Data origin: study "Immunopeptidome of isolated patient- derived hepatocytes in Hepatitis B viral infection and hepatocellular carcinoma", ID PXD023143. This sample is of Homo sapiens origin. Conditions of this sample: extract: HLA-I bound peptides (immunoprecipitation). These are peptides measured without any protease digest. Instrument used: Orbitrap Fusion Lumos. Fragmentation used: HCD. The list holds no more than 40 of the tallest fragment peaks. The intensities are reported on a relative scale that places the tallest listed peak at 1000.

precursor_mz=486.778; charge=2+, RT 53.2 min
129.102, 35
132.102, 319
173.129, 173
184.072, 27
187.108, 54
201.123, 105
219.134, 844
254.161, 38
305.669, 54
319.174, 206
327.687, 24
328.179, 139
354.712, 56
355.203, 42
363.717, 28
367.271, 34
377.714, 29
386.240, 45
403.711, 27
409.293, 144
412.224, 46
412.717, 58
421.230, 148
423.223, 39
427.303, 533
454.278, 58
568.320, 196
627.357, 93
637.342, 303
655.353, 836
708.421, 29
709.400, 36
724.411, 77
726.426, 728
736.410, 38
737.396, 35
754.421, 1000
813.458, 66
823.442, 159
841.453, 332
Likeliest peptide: RPSLNSVSL, 99%
Formula: C41H73N13O14; Share of listed intensity explained: 81%; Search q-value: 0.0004; Protein match: Rho GTPase-activating protein 7 (DLC1, Q96QB1); Species: Homo sapiens; Observed mass: 971.541 Da
Marked peaks:
  132.102 y1
  187.108 internal SV
  201.123 y2-H2O
  219.134 y2
  254.161 b2
  319.174 b6-H2O 2+
  328.179 b6 2+
  377.714 b7 2+
  412.224 b8-H2O 2+
  412.717 b8-NH3 2+
  421.230 b8 2+
  454.278 b4
  568.320 b5
  627.357 a6
  637.342 b6-H2O
  655.353 b6
  726.426 a7
  736.410 b7-H2O
  737.396 b7-NH3
  754.421 b7
  813.458 a8
  823.442 b8-H2O
  841.453 b8